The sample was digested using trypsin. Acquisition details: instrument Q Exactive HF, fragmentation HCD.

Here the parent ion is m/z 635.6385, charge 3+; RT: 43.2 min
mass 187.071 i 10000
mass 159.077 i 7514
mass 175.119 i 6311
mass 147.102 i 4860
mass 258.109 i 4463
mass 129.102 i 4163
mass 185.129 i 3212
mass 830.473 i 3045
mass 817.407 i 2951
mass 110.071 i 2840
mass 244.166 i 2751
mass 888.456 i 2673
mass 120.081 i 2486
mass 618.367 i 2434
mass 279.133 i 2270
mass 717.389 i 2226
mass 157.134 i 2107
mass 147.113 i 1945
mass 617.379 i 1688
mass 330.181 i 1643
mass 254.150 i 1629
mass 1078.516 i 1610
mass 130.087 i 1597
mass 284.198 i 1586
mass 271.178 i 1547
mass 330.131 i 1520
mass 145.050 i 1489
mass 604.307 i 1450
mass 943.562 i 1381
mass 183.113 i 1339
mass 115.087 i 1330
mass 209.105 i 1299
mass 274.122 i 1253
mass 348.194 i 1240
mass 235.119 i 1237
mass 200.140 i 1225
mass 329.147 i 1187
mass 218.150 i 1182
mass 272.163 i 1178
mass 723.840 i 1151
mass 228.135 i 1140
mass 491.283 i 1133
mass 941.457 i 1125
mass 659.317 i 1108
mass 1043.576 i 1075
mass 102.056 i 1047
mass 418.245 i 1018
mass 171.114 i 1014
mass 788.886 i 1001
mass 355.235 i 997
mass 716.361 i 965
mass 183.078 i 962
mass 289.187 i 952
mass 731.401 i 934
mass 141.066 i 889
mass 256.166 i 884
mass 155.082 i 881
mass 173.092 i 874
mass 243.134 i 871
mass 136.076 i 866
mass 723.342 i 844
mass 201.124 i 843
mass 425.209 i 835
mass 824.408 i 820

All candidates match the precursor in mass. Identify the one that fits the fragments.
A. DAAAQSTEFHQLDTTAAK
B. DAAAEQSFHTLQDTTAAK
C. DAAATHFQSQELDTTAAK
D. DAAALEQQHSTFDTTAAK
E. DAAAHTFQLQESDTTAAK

The answer is D, DAAALEQQHSTFDTTAAK. In terms of matched b and y ions, the counts are 9 for A, 9 for B, 9 for C, 11 for D and 9 for E.

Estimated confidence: 0.99
Assigned peaks: imm(E) (102.056), imm(H) (110.071), imm(F) (120.081), y1-H2O (129.102), y1-NH3 (130.087), y1 (147.113), a2 (159.077), b2 (187.071), y2-H2O (200.140), y2-NH3 (201.124), y2 (218.150), internal-AAL (256.166), b3 (258.109), y3-H2O (271.178), y3-NH3 (272.163), y3 (289.187), b4 (329.147), y5 (491.283), y13-H2O 2+ (723.342), y13-H2O 2+ 13C (723.840), y14 2+ (788.886), y15 2+ (824.408), y9 (941.457), y10 (1078.516)